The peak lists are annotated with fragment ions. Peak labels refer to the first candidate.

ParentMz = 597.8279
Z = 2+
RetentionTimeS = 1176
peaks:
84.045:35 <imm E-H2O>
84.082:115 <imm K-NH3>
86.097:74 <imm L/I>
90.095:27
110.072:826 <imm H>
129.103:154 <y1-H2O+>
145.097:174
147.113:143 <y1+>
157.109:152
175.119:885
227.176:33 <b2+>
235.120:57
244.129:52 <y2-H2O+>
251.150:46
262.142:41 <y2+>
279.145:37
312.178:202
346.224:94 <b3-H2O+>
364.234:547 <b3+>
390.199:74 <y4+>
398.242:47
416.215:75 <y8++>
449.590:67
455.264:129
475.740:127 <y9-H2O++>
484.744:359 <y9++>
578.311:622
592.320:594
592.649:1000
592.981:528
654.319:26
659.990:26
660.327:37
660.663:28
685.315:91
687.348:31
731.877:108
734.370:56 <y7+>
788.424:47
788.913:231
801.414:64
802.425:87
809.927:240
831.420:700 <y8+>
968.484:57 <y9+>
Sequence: LLHPSKEGADK [almost certain, 99%]
Modified residues: none
Molecular formula: C52H87N15O17
Monoisotopic mass: 1193.6404 Da
Protein: Transcription factor 20 (Tcf20, Q9EPQ8)
Residues whose order the peaks leave open: S5-E7, G8-A9

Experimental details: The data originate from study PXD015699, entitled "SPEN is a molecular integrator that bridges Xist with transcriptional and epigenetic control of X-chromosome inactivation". Material from Mus musculus was analysed. Recorded for this sample: material: nuclear extract; extract: GFP-trap immunoprecipitate. Protease used: trypsin. Recorded with HCD fragmentation (instrument: Q Exactive HF-X).